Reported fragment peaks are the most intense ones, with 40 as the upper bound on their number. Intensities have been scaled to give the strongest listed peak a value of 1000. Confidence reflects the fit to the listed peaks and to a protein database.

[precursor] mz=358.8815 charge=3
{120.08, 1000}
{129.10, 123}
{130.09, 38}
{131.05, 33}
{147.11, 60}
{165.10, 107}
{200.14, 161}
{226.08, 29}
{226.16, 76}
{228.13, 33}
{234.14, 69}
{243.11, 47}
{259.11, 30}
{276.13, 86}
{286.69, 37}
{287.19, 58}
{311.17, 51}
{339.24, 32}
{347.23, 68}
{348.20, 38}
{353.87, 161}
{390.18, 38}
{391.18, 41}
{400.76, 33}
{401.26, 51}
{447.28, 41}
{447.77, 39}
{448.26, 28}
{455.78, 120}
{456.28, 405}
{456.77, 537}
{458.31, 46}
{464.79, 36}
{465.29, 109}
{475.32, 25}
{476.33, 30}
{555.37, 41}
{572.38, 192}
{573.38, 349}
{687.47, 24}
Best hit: FQNIPKLSK
Probability: 99%
PTMs: none; Formula: C50H83N13O13; Calculated mass: 1073.6233 Da; Mass error: -0.6 ppm
Assigned peaks: imm(F) at 120.08, y1-H2O at 129.10, y1-NH3 at 130.09, y1 at 147.11, y2 at 234.14, b2-NH3 at 259.11, b2 at 276.13, y5(2+) at 286.69, int IPK at 339.24, y3 at 347.23, b3 at 390.18, y4 at 475.32, y5 at 572.38

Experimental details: Sample details: run type: standard. Fragmentation method: HCD. These are synthetic peptides, not a digest.